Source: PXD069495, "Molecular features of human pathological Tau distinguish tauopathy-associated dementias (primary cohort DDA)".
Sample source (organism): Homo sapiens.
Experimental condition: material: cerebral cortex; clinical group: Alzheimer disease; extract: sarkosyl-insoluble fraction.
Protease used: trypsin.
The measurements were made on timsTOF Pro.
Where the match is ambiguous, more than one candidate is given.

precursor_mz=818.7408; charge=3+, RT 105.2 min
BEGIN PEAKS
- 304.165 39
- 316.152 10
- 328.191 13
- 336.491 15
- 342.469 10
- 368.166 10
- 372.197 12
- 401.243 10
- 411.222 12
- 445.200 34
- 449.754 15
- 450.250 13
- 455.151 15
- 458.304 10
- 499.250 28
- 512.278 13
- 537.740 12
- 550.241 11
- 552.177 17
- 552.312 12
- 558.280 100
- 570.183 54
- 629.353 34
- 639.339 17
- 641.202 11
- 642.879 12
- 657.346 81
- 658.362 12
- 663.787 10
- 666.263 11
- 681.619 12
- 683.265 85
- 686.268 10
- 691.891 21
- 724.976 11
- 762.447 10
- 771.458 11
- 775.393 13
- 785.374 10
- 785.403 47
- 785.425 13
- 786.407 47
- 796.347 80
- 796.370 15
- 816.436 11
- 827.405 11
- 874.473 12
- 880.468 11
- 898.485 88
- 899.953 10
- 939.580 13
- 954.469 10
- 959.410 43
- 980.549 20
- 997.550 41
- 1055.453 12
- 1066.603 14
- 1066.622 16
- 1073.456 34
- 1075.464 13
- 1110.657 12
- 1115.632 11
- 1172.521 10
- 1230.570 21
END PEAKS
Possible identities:
1) SEVELVQLVIDGVNYLIDC[+47.9847]ER | fairly confident
Modified residues: trioxidation on C19; Calculated monoisotopic mass: 2453.1996 Da; Precursor mass error: +0.4 ppm; Cleavages seen: 16 of 20; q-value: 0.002; Protein's organism: Homo sapiens; Stretches of unproven order: S1-V3, D11-G12, E20-R21
Peak labels: y2 304.165; b3 316.152; b4 445.200; y3 455.151; y4-H2O 552.177; b5 558.280; y4 570.183; a6 629.353; b6-H2O 639.339; b6 657.346; y11-H2O++ 663.787; y5 683.265; b7 785.403; b7 isotope 786.407; y6 796.347; b8-H2O 880.468; b8 898.485; y7 959.410; b9-NH3 980.549; b9 997.550; y8-H2O 1055.453; y8 1073.456; b10 1110.657; y9 1172.521